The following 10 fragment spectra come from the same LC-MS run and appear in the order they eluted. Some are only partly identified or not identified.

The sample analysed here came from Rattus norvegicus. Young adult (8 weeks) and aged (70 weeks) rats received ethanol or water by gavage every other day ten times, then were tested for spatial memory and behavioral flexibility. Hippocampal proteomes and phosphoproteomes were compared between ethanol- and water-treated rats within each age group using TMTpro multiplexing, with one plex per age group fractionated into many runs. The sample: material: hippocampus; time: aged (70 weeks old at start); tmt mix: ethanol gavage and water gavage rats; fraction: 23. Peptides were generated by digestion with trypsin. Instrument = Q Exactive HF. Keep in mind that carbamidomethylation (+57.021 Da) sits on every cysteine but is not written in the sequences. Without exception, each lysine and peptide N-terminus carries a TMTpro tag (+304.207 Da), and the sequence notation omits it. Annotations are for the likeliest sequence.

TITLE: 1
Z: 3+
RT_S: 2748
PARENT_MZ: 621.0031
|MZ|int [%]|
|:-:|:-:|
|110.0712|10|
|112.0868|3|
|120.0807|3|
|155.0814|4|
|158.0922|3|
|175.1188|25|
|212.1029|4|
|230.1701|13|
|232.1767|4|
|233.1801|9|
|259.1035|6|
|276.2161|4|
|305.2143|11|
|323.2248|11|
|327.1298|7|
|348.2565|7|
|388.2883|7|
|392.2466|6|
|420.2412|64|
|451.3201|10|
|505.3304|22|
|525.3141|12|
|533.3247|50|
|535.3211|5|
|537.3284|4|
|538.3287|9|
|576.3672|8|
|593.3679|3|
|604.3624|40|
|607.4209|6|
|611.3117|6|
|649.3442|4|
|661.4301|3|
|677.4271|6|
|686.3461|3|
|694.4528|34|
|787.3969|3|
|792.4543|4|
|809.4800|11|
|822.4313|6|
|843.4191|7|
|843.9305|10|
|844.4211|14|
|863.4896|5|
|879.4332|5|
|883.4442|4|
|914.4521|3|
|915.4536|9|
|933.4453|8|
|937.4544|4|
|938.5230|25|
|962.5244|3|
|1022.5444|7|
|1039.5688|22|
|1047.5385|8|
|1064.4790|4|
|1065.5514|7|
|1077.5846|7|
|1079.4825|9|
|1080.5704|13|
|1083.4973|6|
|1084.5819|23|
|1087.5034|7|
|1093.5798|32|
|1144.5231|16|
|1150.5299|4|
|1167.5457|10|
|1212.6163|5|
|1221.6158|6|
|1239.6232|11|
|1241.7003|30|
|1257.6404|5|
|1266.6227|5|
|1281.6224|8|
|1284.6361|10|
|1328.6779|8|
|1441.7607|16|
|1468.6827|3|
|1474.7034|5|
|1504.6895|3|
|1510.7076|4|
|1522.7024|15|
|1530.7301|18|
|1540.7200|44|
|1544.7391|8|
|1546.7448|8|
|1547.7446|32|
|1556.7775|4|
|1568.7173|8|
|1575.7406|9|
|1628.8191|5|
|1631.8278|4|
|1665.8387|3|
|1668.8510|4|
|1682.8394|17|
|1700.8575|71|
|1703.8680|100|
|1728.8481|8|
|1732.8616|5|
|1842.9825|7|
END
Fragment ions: y1+ at 175.1188; y2+ at 607.4209; y3+ at 694.4528; y4+ at 809.4800; y5+ at 938.5230; y6+ at 1039.5688; y7+ at 1257.6404; y8+ at 1328.6779; y9+ at 1441.7607; b1+ at 420.2412; b2+ at 533.3247; b3+ at 604.3624; b4+ at 822.4313; b7+ at 1167.5457; y1-NH3+ at 158.0922; y3-NH3+ at 677.4271; y4-NH3+ at 792.4543; y6-NH3+ at 1022.5444; y7-H2O+ at 1239.6232; a1+ at 392.2466; a2+ at 505.3304; a3+ at 576.3672; imm R-NH3 at 112.0868; tag ion at 305.2143
Interpretation: DIAW(+31.99)TEDSKR (probable)
PTMs: dioxidation on W4; Calculated mass: 1859.9874 Da; Precursor mass error: +0.0 ppm; Protein's organism: Rattus norvegicus

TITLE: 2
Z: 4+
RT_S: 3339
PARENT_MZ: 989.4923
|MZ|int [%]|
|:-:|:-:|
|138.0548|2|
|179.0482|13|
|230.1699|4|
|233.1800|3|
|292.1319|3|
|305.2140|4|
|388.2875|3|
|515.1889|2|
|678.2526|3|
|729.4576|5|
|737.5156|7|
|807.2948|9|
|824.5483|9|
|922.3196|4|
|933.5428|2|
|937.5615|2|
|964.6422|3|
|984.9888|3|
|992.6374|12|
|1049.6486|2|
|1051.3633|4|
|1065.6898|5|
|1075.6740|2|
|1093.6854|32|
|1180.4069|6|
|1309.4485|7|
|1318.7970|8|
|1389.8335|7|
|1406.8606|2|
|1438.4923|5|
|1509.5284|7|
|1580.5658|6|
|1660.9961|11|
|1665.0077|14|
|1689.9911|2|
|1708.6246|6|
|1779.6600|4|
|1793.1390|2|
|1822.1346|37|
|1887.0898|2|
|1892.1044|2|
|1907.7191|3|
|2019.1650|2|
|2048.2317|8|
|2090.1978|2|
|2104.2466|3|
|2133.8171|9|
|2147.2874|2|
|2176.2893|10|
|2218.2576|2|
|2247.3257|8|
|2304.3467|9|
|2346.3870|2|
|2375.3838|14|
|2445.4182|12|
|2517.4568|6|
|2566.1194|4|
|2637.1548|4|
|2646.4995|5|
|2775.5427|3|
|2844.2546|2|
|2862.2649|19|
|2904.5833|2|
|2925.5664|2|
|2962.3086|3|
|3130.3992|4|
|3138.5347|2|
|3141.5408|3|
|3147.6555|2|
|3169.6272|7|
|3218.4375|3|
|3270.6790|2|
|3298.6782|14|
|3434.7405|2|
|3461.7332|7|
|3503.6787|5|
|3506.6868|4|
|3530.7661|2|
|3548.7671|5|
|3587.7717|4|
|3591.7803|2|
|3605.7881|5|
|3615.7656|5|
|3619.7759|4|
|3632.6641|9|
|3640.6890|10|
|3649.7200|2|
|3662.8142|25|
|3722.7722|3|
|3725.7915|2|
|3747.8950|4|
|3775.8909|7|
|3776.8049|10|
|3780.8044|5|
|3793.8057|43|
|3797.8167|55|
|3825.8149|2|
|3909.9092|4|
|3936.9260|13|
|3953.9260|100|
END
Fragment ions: nothing assigned
Interpretation: no reliable match

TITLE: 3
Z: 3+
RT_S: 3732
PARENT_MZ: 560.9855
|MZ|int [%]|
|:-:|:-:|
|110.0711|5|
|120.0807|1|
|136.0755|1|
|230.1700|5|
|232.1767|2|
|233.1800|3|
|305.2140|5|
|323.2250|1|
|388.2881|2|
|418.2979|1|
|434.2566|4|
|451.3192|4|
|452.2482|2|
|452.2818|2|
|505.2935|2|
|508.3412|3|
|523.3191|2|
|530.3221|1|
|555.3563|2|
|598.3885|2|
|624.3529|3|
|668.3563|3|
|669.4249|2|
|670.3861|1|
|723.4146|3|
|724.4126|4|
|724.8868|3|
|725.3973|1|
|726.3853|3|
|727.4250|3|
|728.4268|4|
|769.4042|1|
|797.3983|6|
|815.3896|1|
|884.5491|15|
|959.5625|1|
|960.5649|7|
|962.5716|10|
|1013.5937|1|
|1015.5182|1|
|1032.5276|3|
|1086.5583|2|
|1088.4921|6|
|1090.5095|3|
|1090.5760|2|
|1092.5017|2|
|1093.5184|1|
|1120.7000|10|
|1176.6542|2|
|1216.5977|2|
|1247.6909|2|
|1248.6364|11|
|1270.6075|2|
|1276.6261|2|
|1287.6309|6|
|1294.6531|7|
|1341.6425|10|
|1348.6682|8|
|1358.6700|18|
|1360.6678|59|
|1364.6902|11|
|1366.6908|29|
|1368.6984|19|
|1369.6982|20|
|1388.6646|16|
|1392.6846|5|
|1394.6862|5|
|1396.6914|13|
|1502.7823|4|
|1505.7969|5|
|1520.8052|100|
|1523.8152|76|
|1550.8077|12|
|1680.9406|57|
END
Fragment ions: nothing assigned
Interpretation: no confident match

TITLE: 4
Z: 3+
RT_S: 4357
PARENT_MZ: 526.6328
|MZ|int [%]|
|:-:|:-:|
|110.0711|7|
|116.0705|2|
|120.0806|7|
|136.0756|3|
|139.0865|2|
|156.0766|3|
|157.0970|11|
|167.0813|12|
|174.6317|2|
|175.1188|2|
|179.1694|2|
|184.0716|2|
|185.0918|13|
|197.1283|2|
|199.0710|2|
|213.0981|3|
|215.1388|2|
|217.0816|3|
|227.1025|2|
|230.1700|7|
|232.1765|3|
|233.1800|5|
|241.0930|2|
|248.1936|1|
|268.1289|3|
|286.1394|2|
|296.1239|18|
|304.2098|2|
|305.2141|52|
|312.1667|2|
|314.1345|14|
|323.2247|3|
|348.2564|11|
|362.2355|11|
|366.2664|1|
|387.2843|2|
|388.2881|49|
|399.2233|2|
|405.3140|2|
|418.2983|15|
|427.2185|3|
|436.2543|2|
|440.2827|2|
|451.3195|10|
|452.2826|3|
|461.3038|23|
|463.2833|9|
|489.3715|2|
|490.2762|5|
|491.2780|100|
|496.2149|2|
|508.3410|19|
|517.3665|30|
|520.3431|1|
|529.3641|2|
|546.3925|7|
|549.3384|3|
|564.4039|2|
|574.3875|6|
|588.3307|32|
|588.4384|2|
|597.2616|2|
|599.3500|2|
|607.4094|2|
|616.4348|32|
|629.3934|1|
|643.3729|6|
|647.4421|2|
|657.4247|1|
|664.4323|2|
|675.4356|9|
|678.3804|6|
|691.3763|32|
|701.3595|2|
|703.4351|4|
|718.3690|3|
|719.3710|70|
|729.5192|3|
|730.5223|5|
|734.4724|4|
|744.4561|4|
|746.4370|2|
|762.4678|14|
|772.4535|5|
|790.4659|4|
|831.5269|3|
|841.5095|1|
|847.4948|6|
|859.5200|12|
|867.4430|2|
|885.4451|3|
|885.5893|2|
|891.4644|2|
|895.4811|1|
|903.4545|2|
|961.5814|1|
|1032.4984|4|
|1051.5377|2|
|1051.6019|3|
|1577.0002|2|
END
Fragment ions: y1+ at 451.3195; y2+ at 564.4039; y3+ at 675.4356; y4+ at 762.4678; y5+ at 859.5200; b1+ at 362.2355; b2+ at 491.2780; b3+ at 588.3307; b4+ at 719.3710; b6+ at 903.4545; y2-H2O+ at 546.3925; y3-H2O+ at 657.4247; y4-H2O+ at 744.4561; y5-H2O+ at 841.5095; b4-H2O+ at 701.3595; b6-H2O+ at 885.4451; a2+ at 463.2833; a4+ at 691.3763; internal-PSE(-18.01) at 296.1239; tag ion at 305.2141
Interpretation: GEPMPSE(-18.01)LK (possible)

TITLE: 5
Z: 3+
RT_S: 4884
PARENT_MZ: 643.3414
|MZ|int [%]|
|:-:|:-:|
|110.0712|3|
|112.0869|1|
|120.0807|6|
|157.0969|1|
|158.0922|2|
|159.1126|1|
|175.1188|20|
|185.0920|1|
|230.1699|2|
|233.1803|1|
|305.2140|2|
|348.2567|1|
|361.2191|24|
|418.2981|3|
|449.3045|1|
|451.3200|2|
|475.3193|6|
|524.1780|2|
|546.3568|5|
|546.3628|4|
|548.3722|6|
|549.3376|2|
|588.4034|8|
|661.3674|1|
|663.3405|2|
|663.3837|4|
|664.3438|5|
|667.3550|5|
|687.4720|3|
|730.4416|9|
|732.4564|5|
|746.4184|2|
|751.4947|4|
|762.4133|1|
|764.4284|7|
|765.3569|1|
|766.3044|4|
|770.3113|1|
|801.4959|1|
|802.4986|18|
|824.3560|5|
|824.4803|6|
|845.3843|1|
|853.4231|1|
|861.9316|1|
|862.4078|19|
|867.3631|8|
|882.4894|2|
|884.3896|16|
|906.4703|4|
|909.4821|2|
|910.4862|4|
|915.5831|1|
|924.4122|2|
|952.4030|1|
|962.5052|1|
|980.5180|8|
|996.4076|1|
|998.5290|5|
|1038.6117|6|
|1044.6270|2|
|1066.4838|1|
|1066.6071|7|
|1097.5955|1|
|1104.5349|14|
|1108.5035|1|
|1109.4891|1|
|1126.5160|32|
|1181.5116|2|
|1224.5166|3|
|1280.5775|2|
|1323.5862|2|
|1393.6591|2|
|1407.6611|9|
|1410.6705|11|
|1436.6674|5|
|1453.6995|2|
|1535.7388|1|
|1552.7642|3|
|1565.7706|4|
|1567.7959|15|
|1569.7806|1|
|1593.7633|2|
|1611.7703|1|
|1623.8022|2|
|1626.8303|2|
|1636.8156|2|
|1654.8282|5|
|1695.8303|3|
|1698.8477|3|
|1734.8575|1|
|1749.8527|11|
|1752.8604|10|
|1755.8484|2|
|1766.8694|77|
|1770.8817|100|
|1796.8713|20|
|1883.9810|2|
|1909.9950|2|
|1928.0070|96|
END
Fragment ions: y1+ at 175.1188; y3+ at 361.2191; y7+ at 765.3569; y8+ at 862.4078; y10+ at 1126.5160; y13+ at 1453.6995; y14+ at 1552.7642; b2+ at 475.3193; b3+ at 588.4034; b4+ at 687.4720; b5+ at 802.4986; b6+ at 915.5831; b7+ at 1066.6071; b12+ at 1567.7959; b13+ at 1654.8282; y1-NH3+ at 158.0922; y8-NH3+ at 845.3843; y9-NH3+ at 996.4076; y10-H2O+ at 1108.5035; y10-NH3+ at 1109.4891; y11-NH3+ at 1224.5166; y12-NH3+ at 1323.5862; y13-NH3+ at 1436.6674; y14-NH3+ at 1535.7388; b13-H2O+ at 1636.8156; a1+ at 348.2567; a7+ at 1038.6117; a13+ at 1626.8303; prec+ at 1928.0070; imm R-NH3 at 112.0869; tag ion at 305.2140
Interpretation: AVLVDLEPGTMDSVR with a sodium ion in place of a proton (+21.982 Da); the site is not settled (probable)

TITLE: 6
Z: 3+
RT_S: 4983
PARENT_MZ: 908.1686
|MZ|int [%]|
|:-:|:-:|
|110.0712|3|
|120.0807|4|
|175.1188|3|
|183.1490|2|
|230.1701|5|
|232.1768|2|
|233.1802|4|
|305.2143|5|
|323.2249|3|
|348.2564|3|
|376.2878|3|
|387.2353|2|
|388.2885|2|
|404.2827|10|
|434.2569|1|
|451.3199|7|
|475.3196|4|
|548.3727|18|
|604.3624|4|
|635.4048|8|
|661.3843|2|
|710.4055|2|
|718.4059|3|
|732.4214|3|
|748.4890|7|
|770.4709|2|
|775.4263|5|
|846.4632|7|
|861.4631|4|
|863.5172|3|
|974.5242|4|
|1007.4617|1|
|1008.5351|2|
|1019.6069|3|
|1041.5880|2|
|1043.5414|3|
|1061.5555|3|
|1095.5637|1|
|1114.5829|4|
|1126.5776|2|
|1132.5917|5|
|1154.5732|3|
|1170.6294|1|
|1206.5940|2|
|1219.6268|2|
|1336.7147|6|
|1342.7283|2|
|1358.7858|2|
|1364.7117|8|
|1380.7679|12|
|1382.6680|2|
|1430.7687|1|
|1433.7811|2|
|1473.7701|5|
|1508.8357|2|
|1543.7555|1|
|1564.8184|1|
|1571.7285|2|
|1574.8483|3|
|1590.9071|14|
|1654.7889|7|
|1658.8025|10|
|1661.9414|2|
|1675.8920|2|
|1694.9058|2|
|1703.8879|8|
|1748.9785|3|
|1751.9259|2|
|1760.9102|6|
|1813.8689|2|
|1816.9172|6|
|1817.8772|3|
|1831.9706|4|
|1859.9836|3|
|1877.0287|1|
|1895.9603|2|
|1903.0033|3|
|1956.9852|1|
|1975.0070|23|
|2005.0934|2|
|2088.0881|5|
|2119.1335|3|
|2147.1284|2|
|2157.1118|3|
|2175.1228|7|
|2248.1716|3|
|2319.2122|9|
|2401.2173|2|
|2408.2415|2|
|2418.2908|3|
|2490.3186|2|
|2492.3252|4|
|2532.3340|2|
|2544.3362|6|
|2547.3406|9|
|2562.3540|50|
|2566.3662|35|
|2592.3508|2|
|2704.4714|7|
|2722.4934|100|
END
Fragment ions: y1+ at 451.3199; y2+ at 548.3727; y3+ at 635.4048; y4+ at 748.4890; y5+ at 863.5172; y7+ at 1019.6069; y8+ at 1170.6294; y10+ at 1380.7679; y12+ at 1590.9071; y13+ at 1661.9414; y14+ at 1748.9785; y15+ at 1877.0287; y17+ at 2005.0934; y18+ at 2119.1335; y19+ at 2248.1716; y20+ at 2319.2122; b1+ at 404.2827; b2+ at 475.3196; b3+ at 604.3624; b4+ at 718.4059; b5+ at 775.4263; b6+ at 846.4632; b7+ at 974.5242; b8+ at 1061.5555; b9+ at 1132.5917; b11+ at 1342.7283; b14+ at 1703.8879; b15+ at 1760.9102; b16+ at 1859.9836; b17+ at 1975.0070; b18+ at 2088.0881; b19+ at 2175.1228; b8-H2O+ at 1043.5414; b9-H2O+ at 1114.5829; b17-H2O+ at 1956.9852; b19-H2O+ at 2157.1118; a1+ at 376.2878; a14+ at 1675.8920; a19+ at 2147.1284; prec+ at 2722.4934; tag ion at 305.2143
Interpretation: VAENGAQSAPLPLEGVDISPK and a sodium ion in place of a proton (+21.982 Da), position not fixed by the fragments (probable)
Protein's organism: Rattus norvegicus

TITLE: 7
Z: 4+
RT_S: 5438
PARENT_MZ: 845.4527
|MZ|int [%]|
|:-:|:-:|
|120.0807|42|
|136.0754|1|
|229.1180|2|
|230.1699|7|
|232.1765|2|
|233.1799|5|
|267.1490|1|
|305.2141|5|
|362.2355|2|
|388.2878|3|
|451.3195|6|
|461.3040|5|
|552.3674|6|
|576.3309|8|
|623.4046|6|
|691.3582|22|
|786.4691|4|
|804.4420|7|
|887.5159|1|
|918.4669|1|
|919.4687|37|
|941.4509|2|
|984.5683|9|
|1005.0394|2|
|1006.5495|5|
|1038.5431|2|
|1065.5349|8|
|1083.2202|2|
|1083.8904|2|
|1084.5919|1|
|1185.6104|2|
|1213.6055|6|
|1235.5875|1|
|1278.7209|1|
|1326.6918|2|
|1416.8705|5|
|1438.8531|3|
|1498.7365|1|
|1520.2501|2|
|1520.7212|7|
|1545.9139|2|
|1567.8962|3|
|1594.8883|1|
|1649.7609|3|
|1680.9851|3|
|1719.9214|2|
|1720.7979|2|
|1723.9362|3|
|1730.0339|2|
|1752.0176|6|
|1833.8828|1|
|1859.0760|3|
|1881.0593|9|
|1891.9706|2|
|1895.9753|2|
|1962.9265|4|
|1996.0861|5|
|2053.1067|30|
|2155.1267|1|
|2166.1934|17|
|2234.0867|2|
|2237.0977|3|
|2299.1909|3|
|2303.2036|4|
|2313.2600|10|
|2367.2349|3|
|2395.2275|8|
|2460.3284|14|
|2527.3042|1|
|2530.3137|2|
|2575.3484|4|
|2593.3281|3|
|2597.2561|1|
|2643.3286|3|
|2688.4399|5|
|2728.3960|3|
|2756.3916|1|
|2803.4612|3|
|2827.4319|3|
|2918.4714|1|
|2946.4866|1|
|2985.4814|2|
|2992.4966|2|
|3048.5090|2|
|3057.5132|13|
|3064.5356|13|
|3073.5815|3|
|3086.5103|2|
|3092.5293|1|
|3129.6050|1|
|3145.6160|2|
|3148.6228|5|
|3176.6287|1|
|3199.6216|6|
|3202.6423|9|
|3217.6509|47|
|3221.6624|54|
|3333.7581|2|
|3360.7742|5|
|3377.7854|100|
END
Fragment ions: y1+ at 451.3195; y2+ at 552.3674; y3+ at 623.4046; y4+ at 786.4691; y5+ at 887.5159; y6+ at 984.5683; y7+ at 1416.8705; y8+ at 1545.9139; y10+ at 1730.0339; y11+ at 1859.0760; y12+ at 1996.0861; y13+ at 2053.1067; y14+ at 2166.1934; y15+ at 2313.2600; y16+ at 2460.3284; y17+ at 2575.3484; y18+ at 2688.4399; y19+ at 2803.4612; y20+ at 2918.4714; b1+ at 362.2355; b2+ at 461.3040; b3+ at 576.3309; b4+ at 691.3582; b5+ at 804.4420; b6+ at 919.4687; b8+ at 1213.6055; b9+ at 1326.6918; b11+ at 1520.7212; b12+ at 1649.7609; b13+ at 1720.7979; b14+ at 1833.8828; b15+ at 1962.9265; b16+ at 2395.2275; b18+ at 2593.3281; b19+ at 2756.3916; b20+ at 2827.4319; a8+ at 1185.6104; a16+ at 2367.2349; a19+ at 2728.3960; internal-DL at 229.1180; imm F at 120.0807; imm Y at 136.0754; tag ion at 305.2141
Interpretation: GVDDLDFFIGDEAIEKPTYATK, carrying a sodium ion in place of a proton (+21.982 Da) at an undetermined site (probable)
Protein's organism: Rattus norvegicus

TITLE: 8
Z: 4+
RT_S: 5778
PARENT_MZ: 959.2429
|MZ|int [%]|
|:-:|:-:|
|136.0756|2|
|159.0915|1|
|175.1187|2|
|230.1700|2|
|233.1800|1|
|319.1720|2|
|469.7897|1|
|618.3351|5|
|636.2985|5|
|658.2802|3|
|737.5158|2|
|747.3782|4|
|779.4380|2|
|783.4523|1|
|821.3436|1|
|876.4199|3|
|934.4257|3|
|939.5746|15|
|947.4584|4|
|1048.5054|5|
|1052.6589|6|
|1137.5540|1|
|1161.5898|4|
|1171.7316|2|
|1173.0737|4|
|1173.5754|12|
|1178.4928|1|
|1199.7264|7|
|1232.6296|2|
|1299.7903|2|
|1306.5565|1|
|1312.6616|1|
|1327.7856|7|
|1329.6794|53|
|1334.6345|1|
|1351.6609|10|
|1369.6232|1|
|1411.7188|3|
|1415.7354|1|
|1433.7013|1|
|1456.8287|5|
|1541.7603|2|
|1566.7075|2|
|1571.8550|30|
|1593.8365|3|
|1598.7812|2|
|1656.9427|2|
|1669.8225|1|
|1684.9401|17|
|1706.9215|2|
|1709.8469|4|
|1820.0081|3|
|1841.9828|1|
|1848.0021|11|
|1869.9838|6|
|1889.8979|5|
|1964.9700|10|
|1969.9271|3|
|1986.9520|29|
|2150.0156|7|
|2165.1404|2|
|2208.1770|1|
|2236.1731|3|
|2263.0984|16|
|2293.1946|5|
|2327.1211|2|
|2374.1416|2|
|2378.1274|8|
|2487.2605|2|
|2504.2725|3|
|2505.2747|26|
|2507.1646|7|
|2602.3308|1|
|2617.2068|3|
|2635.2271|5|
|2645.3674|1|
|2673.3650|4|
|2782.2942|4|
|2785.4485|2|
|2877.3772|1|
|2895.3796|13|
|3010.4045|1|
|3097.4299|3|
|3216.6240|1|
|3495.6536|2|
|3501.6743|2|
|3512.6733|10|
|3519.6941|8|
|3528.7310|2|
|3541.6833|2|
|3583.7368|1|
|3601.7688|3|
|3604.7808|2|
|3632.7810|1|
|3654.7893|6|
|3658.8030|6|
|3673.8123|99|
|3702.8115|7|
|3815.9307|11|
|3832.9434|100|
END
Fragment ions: nothing assigned
Interpretation: no reliable match

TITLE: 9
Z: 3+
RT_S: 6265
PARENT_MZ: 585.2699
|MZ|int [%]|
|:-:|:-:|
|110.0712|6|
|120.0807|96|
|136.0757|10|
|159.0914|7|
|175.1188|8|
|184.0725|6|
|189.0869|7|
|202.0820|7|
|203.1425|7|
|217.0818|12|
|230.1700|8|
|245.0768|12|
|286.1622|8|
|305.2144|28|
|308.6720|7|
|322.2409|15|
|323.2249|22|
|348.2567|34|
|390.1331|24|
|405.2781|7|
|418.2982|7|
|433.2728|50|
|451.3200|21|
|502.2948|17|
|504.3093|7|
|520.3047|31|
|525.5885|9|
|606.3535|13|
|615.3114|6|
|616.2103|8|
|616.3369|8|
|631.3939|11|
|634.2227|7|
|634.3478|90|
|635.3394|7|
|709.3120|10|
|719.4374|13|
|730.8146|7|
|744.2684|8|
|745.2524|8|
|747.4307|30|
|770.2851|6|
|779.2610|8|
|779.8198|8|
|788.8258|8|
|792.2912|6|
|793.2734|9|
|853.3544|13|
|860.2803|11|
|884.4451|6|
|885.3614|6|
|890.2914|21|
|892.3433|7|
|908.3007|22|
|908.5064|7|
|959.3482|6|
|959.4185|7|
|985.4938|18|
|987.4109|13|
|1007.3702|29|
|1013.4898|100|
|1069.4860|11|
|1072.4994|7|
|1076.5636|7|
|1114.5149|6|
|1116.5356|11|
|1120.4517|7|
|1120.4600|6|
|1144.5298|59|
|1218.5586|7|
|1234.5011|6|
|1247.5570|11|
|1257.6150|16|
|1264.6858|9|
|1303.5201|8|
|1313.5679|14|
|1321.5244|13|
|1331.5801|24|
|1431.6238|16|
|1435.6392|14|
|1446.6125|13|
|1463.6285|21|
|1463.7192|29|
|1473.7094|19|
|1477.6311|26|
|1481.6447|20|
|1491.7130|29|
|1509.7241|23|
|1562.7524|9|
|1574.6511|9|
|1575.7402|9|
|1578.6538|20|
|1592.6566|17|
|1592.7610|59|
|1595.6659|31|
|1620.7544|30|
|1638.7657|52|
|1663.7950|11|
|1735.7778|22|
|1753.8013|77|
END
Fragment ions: y7+ at 908.3007; y8+ at 1007.3702; y9+ at 1120.4517; y10+ at 1234.5011; y11+ at 1321.5244; b1+ at 433.2728; b2+ at 520.3047; b3+ at 634.3478; b4+ at 747.4307; b6+ at 1013.4898; b7+ at 1144.5298; b8+ at 1257.6150; b10+ at 1491.7130; b11+ at 1620.7544; y2-H2O+ at 245.0768; y7-H2O+ at 890.2914; y11-H2O+ at 1303.5201; b2-H2O+ at 502.2948; b3-H2O+ at 616.3369; b10-H2O+ at 1473.7094; a1+ at 405.2781; a3+ at 606.3535; a4+ at 719.4374; a6+ at 985.4938; a7+ at 1116.5356; a10+ at 1463.7192; a11+ at 1592.7610; prec+ at 1753.8013; imm F at 120.0807; tag ion at 305.2144
Interpretation: QSNLVEMIFSED and a calcium ion in place of two protons (+37.947 Da), position not fixed by the fragments (probable)
Protein's organism: Rattus norvegicus

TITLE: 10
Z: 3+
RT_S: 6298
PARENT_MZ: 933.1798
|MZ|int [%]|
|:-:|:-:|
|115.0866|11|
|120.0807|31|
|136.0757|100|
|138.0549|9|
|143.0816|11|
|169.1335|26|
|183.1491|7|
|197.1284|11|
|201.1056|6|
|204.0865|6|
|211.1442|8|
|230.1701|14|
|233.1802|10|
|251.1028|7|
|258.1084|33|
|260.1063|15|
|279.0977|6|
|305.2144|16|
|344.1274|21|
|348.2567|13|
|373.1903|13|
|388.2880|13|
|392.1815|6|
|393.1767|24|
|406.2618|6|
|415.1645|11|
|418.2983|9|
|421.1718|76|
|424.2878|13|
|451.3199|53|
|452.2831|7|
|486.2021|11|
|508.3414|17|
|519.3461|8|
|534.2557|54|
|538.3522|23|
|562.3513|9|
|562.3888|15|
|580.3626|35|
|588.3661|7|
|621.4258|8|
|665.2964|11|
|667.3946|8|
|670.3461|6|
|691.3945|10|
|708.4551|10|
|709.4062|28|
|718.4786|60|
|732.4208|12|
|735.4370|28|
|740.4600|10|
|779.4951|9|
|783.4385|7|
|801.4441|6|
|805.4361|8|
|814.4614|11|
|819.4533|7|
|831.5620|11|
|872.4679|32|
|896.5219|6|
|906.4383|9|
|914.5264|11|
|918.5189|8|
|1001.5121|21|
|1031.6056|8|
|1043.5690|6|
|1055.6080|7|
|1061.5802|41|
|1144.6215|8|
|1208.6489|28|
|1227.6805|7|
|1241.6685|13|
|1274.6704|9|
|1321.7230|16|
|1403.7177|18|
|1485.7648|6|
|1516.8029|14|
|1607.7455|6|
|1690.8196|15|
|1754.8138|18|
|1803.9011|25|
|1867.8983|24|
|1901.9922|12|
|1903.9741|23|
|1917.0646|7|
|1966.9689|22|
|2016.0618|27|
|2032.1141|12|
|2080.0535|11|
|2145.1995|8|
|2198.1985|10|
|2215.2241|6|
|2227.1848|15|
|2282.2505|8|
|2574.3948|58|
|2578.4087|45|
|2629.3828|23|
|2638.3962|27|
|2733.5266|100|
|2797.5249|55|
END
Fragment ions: y1+ at 451.3199; y2+ at 508.3414; y3+ at 621.4258; y4+ at 718.4786; y5+ at 831.5620; y16+ at 1901.9922; b1+ at 452.2831; b4+ at 783.4385; b5+ at 896.5219; b13+ at 1607.7455; b14+ at 1754.8138; b15+ at 1867.8983; b16+ at 1966.9689; b17+ at 2080.0535; y20-CH4SO+ at 2282.2505; b14-CH4SO+ at 1690.8196; b15-CH4SO+ at 1803.9011; b17-CH4SO+ at 2016.0618; a1+ at 424.2878; prec+ at 2797.5249; imm F at 120.0807; tag ion at 305.2144
Interpretation: FM(+15.99)ALICEASGGGAFLVLPLGK, carrying a sodium ion in place of a proton (+21.982 Da) at an undetermined site (probable)
Protein's organism: Rattus norvegicus